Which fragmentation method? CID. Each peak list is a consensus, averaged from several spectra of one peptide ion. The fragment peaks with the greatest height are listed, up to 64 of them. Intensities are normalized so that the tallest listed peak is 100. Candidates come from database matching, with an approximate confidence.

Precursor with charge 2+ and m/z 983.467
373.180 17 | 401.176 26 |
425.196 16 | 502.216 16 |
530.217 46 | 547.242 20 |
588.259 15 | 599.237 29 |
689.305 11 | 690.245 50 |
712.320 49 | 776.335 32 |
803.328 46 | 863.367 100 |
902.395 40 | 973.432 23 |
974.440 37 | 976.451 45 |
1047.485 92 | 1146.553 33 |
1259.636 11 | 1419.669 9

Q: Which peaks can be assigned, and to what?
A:
- internal-C[Carbamidomethyl]LV, 373.18
- b4-NH3, 401.18
- y3, 425.20
- b5-NH3, 530.22
- b5, 547.24
- y4, 588.26
- y5, 689.31
- b6-NH3, 690.25
- y6, 776.34
- b7-NH3, 803.33
- y7, 863.37
- b8-NH3, 902.40
- b9-NH3, 973.43
- prec-H2O 2+, 974.44
- y8, 976.45
- y9, 1047.49
- y10, 1146.55
- y11, 1259.64
- y12, 1419.67

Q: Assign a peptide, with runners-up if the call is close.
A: QAAFEC[Carbamidomethyl]LVAISSTYYDK
ID confidence: 99%
Other candidates: -

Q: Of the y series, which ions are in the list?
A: y3, y4, y5, y6, y7, y8, y9, y10, y11 and y12.